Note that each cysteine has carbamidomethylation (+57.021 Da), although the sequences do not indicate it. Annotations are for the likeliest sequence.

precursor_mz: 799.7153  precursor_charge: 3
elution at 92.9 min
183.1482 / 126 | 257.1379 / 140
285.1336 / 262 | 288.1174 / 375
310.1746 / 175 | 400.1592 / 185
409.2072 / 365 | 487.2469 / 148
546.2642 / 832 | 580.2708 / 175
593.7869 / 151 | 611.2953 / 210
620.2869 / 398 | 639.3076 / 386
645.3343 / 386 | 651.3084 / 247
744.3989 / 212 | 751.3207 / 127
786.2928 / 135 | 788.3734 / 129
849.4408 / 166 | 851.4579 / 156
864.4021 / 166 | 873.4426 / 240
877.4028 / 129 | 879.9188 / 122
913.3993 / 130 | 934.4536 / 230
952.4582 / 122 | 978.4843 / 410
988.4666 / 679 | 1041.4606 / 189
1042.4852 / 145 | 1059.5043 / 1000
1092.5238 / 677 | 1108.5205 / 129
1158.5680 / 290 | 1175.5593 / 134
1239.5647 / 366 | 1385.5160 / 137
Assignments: [(409.2072, "y3"), (546.2642, "y4"), (645.3343, "y5"), (744.3989, "y6"), (873.4426, "y7"), (988.4666, "y8"), (1059.5043, "y9"), (1158.5680, "y10"), (879.9188, "y15++"), (288.1174, "b3"), (639.3076, "b6"), (849.4408, "b8"), (978.4843, "b9"), (1092.5238, "b10"), (1239.5647, "b11"), (620.2869, "b11++"), (1042.4852, "y9-NH3"), (1175.5593, "b11-CH4SO"), (257.1379, "internal HF-CO"), (285.1336, "internal HF"), (400.1592, "internal HFD")]
Top hit: SAELTHPIENM[+15.9949]VADEVVHFDK 99%
Modifications: oxidation on M11
Chemical formula: C104H161N27O36S
Theoretical neutral mass: 2396.1318 Da
Matched intensity: 72%
Backbone bonds with an ion: 13 of 20
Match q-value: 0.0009
From protein: Heavy metal-binding protein HIP (MEDL_16666, A0A8S3R300)
Position in protein: 106-126
Species: Mytilus edulis
Residues the ladder does not order: S1-E3, L4-H6, P7-I8, F19-K21

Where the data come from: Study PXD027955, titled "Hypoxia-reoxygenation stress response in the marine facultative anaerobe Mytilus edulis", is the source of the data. This sample is of Mytilus edulis origin. Experimental condition: material: digestive gland mitochondria; extract: phosphoprotein enrichment; treatment: hypoxia-reoxygenation (10 min anoxia, 15 min reoxygenation). The digest was prepared with trypsin. Source instrument: Q Exactive.